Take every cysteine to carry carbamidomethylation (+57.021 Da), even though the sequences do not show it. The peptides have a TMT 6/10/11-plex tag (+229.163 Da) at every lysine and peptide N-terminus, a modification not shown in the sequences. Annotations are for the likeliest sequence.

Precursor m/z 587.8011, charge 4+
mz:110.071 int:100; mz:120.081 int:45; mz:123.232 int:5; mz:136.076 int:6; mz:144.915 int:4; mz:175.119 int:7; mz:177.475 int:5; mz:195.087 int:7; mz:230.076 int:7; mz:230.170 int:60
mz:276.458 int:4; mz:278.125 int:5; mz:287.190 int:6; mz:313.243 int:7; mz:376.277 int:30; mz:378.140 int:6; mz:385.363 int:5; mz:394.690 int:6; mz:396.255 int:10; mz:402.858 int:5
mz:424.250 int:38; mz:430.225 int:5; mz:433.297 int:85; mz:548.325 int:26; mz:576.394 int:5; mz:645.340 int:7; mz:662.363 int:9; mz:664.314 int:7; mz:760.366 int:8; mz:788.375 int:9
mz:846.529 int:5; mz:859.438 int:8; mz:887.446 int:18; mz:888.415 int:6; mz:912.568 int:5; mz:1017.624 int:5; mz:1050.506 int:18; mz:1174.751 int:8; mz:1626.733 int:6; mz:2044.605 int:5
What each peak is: 110.071: imm. H | 120.081: imm. F | 136.076: imm. Y | 195.087: internal-HG | 230.076: internal-DN | 230.170: whole tag | 287.190: b1+ | 376.277: y1+ | 394.690: b5++ | 396.255: a2+ | 424.250: b2+ | 433.297: y2+ | 548.325: y3+ | 645.340: y4-NH3+ | 662.363: y4+ | 664.314: b10-H2O++ | 760.366: y5-NH3+ | 788.375: b5+ | 887.446: b6+ | 1050.506: b7+
Candidates:
1. GHFGCVYHGTLLDNDGK (0.99)
Modified residues: only the fixed ones
Elemental formula: C98[13C]8H160N26[15N]2O30S
Mass error: -1.4 ppm
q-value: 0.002
Protein: Hepatocyte growth factor receptor (MET, P08581)
Protein's organism: Homo sapiens
Precursor neutral mass: 2347.175 Da
Residues whose order the peaks leave open: F3-C5, H8-D13

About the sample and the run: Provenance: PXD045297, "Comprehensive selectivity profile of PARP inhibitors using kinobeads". Taxonomy: Homo sapiens. Recorded for this sample: material: lysate mix of HEK293, K-562, HepG2 cells and placenta; method: kinobeads pull-down, TMT labelled. Proteins were digested with trypsin.